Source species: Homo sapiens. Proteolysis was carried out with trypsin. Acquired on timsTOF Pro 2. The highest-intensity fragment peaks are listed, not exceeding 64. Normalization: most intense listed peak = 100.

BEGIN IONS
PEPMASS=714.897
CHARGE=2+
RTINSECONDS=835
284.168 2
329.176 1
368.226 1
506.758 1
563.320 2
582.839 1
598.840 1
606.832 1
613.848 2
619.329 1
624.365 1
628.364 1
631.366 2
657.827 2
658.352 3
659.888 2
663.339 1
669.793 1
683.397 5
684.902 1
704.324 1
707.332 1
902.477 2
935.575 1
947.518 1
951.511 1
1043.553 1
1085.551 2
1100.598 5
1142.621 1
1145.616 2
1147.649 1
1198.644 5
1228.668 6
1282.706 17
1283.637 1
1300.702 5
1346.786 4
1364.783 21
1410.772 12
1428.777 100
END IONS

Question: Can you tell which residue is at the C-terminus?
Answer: K, lysine.

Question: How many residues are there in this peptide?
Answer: The peptide has 12 residues.

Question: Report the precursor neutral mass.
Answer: 1427.779 Da, where the mass equals 2 times (m/z − 1.00728).

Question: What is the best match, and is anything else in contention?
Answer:
#1 LSKGEM(+15.99)KELLHK (confidence 0.99)

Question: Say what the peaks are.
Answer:
y2 284.168
b4-H2O 368.226
y11²⁺ 658.352
y8 1043.553
b10 1145.616
y10 1228.668
b11 1282.706
p 1428.777

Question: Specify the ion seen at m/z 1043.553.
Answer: mz=1043.553; ion=y8; description=the last 8 residues (EMKELLHK), charge 1+

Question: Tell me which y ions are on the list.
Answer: y2, y8, y10 and y11.

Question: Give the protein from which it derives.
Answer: Protein S100-A2 (S100A2, P29034), residues 30 to 41.

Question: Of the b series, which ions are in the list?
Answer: b10 and b11.